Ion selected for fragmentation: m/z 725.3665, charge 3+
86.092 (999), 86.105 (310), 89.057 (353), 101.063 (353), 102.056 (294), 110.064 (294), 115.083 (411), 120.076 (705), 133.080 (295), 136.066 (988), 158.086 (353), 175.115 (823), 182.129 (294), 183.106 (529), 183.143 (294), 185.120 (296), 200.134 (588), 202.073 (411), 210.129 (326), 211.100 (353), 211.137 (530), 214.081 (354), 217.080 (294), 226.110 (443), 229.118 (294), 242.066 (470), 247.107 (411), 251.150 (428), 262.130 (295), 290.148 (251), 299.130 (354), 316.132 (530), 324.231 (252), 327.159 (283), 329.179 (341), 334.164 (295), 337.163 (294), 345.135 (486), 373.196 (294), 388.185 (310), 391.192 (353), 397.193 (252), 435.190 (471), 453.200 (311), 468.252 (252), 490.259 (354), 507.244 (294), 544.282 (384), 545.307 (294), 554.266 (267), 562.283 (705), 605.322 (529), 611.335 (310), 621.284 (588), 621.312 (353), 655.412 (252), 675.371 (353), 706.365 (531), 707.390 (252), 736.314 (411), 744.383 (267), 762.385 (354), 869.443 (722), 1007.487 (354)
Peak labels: 391.192 y3 +SER, 621.284 y5 +TE, 736.314 y6 +D, 299.130 b3 +NSP, 102.056 immonium E
Possible peptides:
1. NSPILILDEATSALDTESER: possible, 60%

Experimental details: In terms of species, the sample is from Klebsiella pneumoniae. Phosphoproteomics of bacteria using a phosphopeptide enrichment protocol designed to identify over 1000 phosphopeptides from a single bacterial sample, used to define serine/threonine phosphorylation motifs. Experimental condition: extract: phosphopeptide enrichment. Protein cleavage by trypsin. Instrument used: TripleTOF 5600.